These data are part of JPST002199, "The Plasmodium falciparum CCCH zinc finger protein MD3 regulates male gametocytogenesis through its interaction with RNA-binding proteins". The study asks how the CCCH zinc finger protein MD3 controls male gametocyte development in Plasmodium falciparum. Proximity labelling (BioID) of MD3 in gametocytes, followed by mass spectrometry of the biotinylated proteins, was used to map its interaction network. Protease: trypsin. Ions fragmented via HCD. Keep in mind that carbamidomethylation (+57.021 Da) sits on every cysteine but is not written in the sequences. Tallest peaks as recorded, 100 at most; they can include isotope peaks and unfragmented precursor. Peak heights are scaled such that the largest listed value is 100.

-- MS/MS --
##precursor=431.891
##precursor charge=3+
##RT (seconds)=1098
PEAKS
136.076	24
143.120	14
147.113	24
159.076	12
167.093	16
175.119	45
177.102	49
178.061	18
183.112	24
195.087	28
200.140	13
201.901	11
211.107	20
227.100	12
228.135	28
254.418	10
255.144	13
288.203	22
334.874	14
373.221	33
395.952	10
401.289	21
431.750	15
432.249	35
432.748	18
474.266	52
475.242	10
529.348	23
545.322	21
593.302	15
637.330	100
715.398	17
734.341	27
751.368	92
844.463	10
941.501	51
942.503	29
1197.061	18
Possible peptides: {"SAGHPEGEQIIR": "firm, 99%"}
Monoisotopic mass: 1292.6473 Da | Backbone bonds with an ion: 8 of 11 | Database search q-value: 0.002 | Cleavage: one end was not made by the enzyme | Residues the ladder does not order: S1-A2, G3-H4, G7-E8
Labelled peaks: 159.076 -> b_2, 175.119 -> y_1, 288.203 -> y_2, 401.289 -> y_3, 529.348 -> y_4, 715.398 -> y_6, 844.463 -> y_7, 941.501 -> y_8, 942.503 -> y_8 13C